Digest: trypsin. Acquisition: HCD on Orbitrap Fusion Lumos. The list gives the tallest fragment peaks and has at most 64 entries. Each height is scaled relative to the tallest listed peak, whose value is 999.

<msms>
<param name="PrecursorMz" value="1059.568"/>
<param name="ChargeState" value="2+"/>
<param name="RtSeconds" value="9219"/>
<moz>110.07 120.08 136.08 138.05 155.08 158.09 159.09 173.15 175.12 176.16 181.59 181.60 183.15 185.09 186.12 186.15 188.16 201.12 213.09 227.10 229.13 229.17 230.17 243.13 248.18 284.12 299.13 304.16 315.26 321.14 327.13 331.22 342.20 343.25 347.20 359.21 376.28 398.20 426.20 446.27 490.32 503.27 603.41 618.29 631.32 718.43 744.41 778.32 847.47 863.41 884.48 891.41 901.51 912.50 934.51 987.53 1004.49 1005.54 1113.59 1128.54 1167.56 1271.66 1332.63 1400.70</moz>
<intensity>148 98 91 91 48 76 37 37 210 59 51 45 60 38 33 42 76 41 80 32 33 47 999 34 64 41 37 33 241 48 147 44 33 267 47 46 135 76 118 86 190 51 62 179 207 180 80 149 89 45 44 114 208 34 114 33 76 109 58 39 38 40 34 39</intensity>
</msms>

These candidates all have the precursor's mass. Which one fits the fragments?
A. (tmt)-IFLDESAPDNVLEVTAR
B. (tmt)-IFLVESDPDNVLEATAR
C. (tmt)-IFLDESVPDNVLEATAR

Answer: A
The matched b and y ions number 14 for A, 5 for B and 10 for C.

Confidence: 0.99
Annotation:
y1 175.12
y3 347.20
y4 446.27
y8 901.51
y10 1113.59
y12 1271.66
y13 1400.70
b1 343.25
b2 490.32
b3 603.41
b4 718.43
b5 847.47
b6 934.51
b7 1005.54
y1-NH3 158.09
y2-NH3 229.13
y8-NH3 884.48
b7-H2O 987.53
a1 315.26
internal APD 284.12
internal PDN 327.13
internal VLE 342.20
internal PDNV 426.20
Imm-F 120.08
whole tag 230.17